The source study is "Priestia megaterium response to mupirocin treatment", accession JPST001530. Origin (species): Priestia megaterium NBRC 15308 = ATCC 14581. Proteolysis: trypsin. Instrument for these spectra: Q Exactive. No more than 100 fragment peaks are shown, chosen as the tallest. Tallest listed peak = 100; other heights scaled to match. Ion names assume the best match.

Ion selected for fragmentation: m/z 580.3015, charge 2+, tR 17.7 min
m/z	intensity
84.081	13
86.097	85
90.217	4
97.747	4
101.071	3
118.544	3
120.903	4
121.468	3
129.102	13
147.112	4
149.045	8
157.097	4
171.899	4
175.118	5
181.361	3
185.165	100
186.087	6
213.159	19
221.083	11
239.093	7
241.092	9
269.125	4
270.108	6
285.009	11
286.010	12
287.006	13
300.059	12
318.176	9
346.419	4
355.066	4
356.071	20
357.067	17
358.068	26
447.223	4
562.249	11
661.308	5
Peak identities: a2 = 185.17; imm(L/I) = 86.10; b2 = 213.16; imm(K-NH3) = 84.08; y1-H2O = 129.10; y5 = 562.25; y3 = 318.18; int GQ = 186.09; y6 = 661.31; int VG = 157.10; y4 = 447.22; y1 = 147.11; imm(Q) = 101.07
Best hit: LVGQTVDENGK
Conf.: almost certain
Bond coverage: 6 of 10 | Source protein: Probable glycine dehydrogenase (decarboxylating) subunit 1 (gcvPA, A0A0B6AJN5) | Protein positions: 295-305